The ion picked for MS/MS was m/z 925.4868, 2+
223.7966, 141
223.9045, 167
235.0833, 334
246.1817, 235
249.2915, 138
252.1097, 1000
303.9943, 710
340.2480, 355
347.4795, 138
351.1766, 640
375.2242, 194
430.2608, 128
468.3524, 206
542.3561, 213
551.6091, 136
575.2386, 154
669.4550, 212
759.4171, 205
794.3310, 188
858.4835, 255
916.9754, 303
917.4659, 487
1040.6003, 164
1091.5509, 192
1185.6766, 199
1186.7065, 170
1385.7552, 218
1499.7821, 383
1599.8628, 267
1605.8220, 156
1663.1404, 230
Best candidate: NHVNAEEVVVGDLVEVK
Reliability: near certain
Elemental formula: C80H132N22O28 | Share of listed intensity explained: 51% | Bonds covered: 9 of 16 | Species: Danio rerio | Neutral mass: 1848.959 Da
What each peak is:
y2 +VK: 246.1817
y3 +E: 375.2242
y7: 759.4171
y8 +V: 858.4835
y11 +EVV: 1185.6766
y13 +AE: 1385.7552
y14 +N: 1499.7821
b2 +NH: 252.1097
b3 +V: 351.1766
b7: 794.3310
b10 +VVV: 1091.5509
b2-NH3: 235.0833
prec-NH3^2: 916.9754

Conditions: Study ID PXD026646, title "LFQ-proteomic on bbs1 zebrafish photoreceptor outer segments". The sample analysed here came from Danio rerio. Experimental condition: material: photoreceptor outer segments (retina); genotype: wild type sibling; time: adult, 5 months; extract: sucrose gradient enriched outer segments. Cleaved with trypsin. The measurements used Q Exactive HF as the mass spectrometer and HCD for fragmentation.